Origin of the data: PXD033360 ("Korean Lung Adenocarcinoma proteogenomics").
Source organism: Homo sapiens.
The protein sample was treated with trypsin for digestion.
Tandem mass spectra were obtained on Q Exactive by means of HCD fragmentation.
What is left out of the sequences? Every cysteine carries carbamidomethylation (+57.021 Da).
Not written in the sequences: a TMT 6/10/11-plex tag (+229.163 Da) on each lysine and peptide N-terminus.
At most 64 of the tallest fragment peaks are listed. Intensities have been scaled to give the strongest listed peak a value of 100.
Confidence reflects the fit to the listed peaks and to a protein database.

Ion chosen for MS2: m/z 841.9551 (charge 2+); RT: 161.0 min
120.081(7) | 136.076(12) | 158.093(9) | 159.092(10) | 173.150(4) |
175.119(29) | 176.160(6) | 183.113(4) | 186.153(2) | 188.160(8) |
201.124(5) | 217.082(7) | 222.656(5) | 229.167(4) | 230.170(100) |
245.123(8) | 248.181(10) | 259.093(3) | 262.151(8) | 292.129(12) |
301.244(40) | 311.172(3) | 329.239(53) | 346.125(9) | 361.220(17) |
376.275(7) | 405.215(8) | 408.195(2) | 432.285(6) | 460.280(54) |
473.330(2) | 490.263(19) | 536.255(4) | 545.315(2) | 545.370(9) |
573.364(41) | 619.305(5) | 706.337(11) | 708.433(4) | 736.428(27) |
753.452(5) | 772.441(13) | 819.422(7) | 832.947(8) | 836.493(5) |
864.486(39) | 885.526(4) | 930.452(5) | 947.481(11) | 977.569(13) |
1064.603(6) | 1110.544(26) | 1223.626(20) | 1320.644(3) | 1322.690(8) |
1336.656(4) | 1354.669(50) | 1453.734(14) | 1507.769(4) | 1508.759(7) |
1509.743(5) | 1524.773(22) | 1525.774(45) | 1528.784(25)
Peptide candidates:
1. VMLYQISEEVSR, probability 99%
Precursor error: +2.6 ppm; Matched intensity: 77%; Measured neutral mass: 1681.896 Da
Interpreted peaks: 175.119 y1+; 262.151 y2+; 361.220 y3+; 490.263 y4+; 619.305 y5+; 706.337 y6+; 819.422 y7+; 947.481 y8+; 1110.544 y9+; 1223.626 y10+; 1354.669 y11+; 329.239 b1+; 460.280 b2+; 573.364 b3+; 736.428 b4+; 864.486 b5+; 977.569 b6+; 1064.603 b7+; 1322.690 b9+; 158.093 y1-NH3+; 245.123 y2-NH3+; 930.452 y8-NH3+; 1336.656 y11-H2O+; 301.244 a1+; 432.285 a2+; 545.370 a3+; 708.433 a4+; 836.493 a5+; 832.947 precursor-H2O++; 183.113 IS-H2O internal; 201.124 IS internal; 217.082 SE internal; 259.093 EE internal; 292.129 YQ internal; 346.125 SEE internal; 405.215 LYQ internal; 408.195 MLY internal; 536.255 MLYQ internal; 136.076 immonium Y; 230.170 whole tag